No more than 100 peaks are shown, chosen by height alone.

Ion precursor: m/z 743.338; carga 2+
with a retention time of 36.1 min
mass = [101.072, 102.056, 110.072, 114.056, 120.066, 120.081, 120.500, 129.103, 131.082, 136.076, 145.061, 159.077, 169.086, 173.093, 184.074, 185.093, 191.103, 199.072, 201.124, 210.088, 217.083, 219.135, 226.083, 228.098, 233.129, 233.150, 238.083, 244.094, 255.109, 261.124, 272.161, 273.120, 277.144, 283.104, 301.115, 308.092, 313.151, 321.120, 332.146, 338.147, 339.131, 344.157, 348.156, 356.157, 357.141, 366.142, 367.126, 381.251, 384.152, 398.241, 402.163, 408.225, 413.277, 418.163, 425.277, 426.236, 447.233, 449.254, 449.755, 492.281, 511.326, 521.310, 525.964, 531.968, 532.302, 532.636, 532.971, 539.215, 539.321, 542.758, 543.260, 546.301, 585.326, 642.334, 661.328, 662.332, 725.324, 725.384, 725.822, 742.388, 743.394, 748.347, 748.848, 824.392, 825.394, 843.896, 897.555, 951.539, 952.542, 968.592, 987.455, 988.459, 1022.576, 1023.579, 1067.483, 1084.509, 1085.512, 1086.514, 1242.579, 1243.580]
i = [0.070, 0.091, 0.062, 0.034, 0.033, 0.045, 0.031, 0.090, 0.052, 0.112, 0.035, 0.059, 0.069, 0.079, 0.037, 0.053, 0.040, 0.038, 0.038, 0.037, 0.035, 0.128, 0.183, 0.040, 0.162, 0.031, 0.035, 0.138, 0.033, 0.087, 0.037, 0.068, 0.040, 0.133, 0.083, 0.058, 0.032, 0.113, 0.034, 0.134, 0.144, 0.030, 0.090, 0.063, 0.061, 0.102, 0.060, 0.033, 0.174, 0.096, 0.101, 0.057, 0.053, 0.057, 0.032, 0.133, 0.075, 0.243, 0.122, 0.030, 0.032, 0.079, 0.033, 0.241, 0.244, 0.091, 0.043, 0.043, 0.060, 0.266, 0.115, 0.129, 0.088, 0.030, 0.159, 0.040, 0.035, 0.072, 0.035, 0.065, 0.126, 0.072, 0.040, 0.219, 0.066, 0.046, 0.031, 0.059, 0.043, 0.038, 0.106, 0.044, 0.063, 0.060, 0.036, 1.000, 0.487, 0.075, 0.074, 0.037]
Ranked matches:
1. ENGTPYYDVSRNA | near certain, 99%
Calculated mass: 1484.6532 Da; Share of listed intensity explained: 45%; Cleavages seen: 8 of 12; Measured neutral mass: 1484.661 Da
Fragment assignments:
1084.51,y_9+
1085.51,y_9+ isotope
542.76,y_9++
824.39,y_7+
226.08,b_2-H2O+
384.15,b_4-H2O+
661.33,y_6+
244.09,b_2+
283.10,b_3-H2O+
546.30,y_5+
543.26,y_9++ isotope
136.08,immonium Y
987.46,y_8+
402.16,b_4+
102.06,a_1+
301.12,b_3+
1086.51,y_9+ 2nd isotope
447.23,y_4+
1242.58,y_11+
273.12,a_3+
825.39,y_7+ isotope
988.46,y_8+ isotope
539.22,PYYD internal
662.33,y_6+ isotope
1243.58,y_11+ isotope
1067.48,y_9-NH3+

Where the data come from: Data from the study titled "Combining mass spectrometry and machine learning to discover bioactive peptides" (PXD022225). Sample organism: Mus musculus. Experimental condition: material: brain; strain: C57BL/KS; genotype: Lepr db/+; health: lean control; time: age 15 weeks. The peptides were analyzed without enzymatic digestion. The fragments were produced by HCD.